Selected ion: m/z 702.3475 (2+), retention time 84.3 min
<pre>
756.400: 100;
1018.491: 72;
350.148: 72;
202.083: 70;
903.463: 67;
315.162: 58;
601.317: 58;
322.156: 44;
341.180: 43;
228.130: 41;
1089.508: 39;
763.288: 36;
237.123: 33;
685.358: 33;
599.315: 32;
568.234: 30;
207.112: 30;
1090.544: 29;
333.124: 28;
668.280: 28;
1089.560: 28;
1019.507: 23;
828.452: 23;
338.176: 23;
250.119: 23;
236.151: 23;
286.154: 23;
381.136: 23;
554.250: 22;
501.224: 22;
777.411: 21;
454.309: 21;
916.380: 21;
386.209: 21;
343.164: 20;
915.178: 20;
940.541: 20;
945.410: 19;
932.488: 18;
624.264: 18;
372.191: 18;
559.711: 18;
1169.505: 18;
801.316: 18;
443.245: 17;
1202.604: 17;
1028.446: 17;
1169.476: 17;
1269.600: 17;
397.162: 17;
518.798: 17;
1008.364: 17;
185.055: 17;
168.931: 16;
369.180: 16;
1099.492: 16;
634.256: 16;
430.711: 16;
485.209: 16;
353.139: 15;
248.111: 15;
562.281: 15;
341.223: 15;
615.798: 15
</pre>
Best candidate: SNLADFAFSLYR
Probability: 99%
Alternative assignments: none in contention
PTMs: none
Molecular formula: C65H94N16O19
Precursor mass error: -5.5 ppm
Neutral mass: 1402.680 Da
Peptide ends: one end was not made by the enzyme
Order not fixed by the main ion series: S1-N2, F8-L10, Y11-R12
Matched peaks:
y2	338.176
y5	685.358
y6	756.400
y7	903.463
y8	1018.491
y9	1089.508
y10	1202.604
b2	202.083
b3	315.162
b5	501.224
b2-17	185.055
b4-17	369.180

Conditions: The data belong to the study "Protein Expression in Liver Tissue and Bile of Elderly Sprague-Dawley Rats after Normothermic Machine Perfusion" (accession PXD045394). The sample analysed here came from Rattus norvegicus. Sample conditions: strain: Sprague-Dawley; material: liver tissue. Protease used: trypsin. The instrument in this experiment was impact II.